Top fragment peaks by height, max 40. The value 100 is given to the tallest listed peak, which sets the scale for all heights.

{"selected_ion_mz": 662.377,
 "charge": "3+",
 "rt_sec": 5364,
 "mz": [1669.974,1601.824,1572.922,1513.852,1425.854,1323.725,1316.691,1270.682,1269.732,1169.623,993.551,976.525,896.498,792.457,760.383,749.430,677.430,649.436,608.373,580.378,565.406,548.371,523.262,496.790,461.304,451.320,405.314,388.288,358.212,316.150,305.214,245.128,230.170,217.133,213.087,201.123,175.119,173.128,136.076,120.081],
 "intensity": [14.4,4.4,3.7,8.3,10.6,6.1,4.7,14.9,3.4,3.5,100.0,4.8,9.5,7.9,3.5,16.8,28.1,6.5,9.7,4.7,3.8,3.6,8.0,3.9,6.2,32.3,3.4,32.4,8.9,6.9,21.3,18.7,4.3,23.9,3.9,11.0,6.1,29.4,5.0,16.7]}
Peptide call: SLDPFK[TMTpro]PFIIFSNR (prob. 99%)
Elemental formula: C89[13C]7H146N20[15N]2O23
Bonds covered: 9 of 13
Measured neutral mass: 1984.109 Da
Explained peaks:
m/z 175.119: y1
m/z 523.262: y4
m/z 749.430: y6
m/z 896.498: y7
m/z 993.551: y8
m/z 1425.854: y9
m/z 1572.922: y10
m/z 1669.974: y11
m/z 201.123: b2
m/z 316.150: b3
m/z 496.790: b6++
m/z 976.525: y8-NH3
m/z 173.128: a2
m/z 213.087: DP internal
m/z 217.133: PF-CO internal
m/z 245.128: PF internal
m/z 358.212: PFI internal
m/z 580.378: FK[TMTpro] internal
m/z 677.430: PFK[TMTpro] internal
m/z 792.457: DPFK[TMTpro] internal
m/z 120.081: imm(F)
m/z 305.214: whole tag

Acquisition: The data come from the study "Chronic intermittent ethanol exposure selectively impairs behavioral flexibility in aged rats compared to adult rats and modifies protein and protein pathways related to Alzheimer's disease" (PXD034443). Sample: Rattus norvegicus. Experimental condition: material: hippocampus; time: young adult (8 weeks old at start); tmt mix: ethanol gavage and water gavage rats; fraction: 20. Digested with trypsin. Tandem mass spectra were obtained on Q Exactive HF.